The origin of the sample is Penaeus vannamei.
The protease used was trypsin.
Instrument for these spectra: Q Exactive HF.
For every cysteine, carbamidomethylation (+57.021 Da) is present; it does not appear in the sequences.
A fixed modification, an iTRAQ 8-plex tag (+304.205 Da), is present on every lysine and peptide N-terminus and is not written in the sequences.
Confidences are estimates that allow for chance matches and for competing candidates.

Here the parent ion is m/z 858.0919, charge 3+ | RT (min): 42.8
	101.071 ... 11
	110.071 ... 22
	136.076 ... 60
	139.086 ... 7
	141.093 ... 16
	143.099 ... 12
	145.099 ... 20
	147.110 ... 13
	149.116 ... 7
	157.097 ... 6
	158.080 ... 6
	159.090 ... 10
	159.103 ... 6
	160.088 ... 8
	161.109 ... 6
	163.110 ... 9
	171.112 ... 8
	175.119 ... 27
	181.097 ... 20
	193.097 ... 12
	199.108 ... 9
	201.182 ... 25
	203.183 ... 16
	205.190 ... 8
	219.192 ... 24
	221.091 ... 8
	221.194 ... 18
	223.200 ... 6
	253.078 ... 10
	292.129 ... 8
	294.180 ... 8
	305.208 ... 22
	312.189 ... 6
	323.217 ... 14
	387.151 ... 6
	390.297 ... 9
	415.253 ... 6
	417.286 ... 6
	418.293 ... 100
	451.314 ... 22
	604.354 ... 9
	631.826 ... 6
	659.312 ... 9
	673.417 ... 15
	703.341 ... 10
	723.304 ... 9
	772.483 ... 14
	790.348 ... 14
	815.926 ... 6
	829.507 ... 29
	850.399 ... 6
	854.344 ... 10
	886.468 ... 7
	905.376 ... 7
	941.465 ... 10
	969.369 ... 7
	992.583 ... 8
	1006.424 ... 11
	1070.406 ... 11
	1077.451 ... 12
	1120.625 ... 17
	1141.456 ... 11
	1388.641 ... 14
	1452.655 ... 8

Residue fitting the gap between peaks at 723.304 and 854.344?
The interval measures 131.040 and matches methionine (M), residue mass 131.040.

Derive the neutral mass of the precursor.
2571.254 Da, calculated as (m/z − 1.00728) × 3.

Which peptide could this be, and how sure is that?
1. IPSAVGYQPTLATDMGSM(ox)QER (0.95)

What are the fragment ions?
175.12 = y1; 723.30 = y6; 854.34 = y7; 969.37 = y8; 1070.41 = y9; 1141.46 = y10; 1452.66 = y13; 418.29 = b1; 673.42 = b4; 772.48 = b5; 829.51 = b6; 992.58 = b7; 1120.63 = b8; 659.31 = y6-CH4SO; 790.35 = y7-CH4SO; 905.38 = y8-CH4SO; 1006.42 = y9-CH4SO; 1077.45 = y10-CH4SO; 1388.64 = y13-CH4SO; 390.30 = a1; 294.18 = PTL-H2O internal; 312.19 = PTL internal; 101.07 = immonium Q; 136.08 = immonium Y

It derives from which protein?
ATP synthase subunit beta (D2CNK5), residues 322 to 342 (not unique: other genes encoding it, 3).

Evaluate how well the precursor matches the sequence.
From the calculated m/z, 858.0945, an error of -3.0 ppm follows.